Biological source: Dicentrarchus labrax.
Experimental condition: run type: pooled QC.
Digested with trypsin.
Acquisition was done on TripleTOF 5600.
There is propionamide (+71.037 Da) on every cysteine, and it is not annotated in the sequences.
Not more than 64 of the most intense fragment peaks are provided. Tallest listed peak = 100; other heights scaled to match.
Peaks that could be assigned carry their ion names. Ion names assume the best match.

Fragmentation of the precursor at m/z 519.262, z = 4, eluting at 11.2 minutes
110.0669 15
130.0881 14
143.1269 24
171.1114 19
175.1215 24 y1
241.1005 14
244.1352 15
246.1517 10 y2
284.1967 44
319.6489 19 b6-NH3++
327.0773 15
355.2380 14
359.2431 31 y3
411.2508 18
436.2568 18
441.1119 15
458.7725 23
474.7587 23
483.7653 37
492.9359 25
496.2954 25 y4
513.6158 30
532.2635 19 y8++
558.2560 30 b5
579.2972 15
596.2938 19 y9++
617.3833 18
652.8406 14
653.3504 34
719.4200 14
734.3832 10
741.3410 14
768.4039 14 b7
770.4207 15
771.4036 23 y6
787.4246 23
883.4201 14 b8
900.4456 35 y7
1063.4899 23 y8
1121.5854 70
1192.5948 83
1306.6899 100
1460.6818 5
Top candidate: DNTRAPIDKYETCHLAR
Certainty: 90%
PTMs: only the fixed ones; Formula: C87H140N28O29S; Backbone bonds with an ion: 10 of 16; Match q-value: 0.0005; Observed mass: 2073.019 Da; Residues whose order the peaks leave open: D1-A5, P6-I7, T12-C13